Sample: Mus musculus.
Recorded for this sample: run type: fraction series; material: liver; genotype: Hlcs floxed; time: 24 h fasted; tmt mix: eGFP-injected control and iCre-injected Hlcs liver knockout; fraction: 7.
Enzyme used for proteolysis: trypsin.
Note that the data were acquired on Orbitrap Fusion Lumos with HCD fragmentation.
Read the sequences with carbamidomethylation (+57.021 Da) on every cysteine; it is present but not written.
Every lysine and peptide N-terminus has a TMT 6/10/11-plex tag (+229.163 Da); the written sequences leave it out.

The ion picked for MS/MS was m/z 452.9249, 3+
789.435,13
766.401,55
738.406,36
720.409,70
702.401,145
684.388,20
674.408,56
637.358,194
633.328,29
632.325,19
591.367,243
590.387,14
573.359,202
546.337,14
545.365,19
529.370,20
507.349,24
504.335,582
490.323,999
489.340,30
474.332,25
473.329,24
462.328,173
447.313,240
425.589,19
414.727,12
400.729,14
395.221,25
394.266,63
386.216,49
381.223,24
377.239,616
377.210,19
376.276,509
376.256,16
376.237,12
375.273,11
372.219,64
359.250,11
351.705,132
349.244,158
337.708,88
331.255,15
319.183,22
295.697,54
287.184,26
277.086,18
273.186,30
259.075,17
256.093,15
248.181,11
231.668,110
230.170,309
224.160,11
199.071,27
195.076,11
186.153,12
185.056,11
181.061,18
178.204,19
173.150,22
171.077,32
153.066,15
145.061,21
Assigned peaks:
376.276,y1 +K
447.313,y2 +A
224.160,y2++
504.335,y3 +G
591.367,y4 +S
720.409,y5 +E
377.239,b1 +F
490.323,b2 +I
637.358,b3 +M[Oxidation]
766.401,b4 +E
359.250,y1-NH3
573.359,y4-H2O
287.184,y4-H2O++
702.401,y5-H2O
351.705,y5-H2O++
789.435,b5-CH4SO
349.244,a1
462.328,a2
738.406,a4
145.061,internal SG
259.075,internal M[Oxidation]E-H2O
277.086,internal M[Oxidation]E
230.170,tag ion
Putative peptide: FIM[Oxidation]ESGAK [0.99]
Monoisotopic mass: 1355.7525 Da
Explained intensity: 81%
Source protein: Small ribosomal subunit protein uS3 (Rps3, P62908)
Taxon: Mus musculus
Precursor neutral mass: 1355.753 Da